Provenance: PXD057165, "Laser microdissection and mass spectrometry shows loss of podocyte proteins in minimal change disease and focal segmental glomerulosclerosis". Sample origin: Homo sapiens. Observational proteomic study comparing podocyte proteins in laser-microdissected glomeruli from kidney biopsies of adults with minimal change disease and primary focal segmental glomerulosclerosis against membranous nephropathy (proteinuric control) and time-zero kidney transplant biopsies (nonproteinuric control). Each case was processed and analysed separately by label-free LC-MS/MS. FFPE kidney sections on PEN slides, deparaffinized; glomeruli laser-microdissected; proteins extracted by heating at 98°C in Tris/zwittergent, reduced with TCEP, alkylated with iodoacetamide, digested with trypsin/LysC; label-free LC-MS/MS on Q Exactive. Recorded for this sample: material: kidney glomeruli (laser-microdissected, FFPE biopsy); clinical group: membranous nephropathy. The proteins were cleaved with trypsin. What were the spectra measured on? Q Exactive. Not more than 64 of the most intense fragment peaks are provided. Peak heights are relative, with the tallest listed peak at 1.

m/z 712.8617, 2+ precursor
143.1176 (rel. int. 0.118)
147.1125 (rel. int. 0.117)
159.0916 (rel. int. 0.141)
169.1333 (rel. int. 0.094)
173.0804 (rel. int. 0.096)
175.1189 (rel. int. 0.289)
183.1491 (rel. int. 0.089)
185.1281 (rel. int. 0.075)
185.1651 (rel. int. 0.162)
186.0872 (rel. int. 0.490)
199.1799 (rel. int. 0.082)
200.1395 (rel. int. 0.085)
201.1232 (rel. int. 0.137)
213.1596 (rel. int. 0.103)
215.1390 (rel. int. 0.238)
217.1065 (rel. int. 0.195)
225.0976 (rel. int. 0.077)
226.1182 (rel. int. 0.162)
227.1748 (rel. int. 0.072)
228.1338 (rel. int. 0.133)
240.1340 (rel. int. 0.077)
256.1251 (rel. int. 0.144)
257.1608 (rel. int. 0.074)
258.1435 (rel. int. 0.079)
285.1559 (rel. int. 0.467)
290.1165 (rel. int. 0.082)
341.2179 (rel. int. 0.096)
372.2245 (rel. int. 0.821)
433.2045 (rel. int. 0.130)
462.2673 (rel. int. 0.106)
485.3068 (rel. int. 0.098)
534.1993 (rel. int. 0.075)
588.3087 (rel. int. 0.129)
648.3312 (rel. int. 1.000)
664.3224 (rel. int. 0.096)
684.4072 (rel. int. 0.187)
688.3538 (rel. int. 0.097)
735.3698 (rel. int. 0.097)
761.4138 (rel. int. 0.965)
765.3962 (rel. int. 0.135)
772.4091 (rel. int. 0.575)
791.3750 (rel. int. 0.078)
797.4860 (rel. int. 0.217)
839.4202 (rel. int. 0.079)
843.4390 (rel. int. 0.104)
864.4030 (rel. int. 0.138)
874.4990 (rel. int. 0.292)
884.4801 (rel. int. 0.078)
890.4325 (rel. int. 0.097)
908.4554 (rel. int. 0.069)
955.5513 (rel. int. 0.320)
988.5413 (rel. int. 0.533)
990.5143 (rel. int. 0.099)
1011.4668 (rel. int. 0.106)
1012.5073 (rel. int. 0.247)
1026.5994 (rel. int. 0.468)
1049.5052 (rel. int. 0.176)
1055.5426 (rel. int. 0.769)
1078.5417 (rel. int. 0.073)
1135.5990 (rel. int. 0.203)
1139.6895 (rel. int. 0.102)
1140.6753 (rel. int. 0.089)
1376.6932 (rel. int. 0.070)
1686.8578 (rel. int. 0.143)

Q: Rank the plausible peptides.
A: GMTFNLIGESSIR (confidence 0.99)

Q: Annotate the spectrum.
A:
648.3312 → y(6)
761.4138 → y(7)
988.5413 → y(9)
874.4990 → y(8)
175.1189 → y(1)
462.2673 → y(4)
341.2179 → NLI internal
290.1165 → b(3)
534.1993 → b(5)-NH3

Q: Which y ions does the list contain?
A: y1, y4, y6, y7, y8 and y9.

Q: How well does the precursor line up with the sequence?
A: Theoretical m/z = 712.8638, thus error = -2.9 ppm.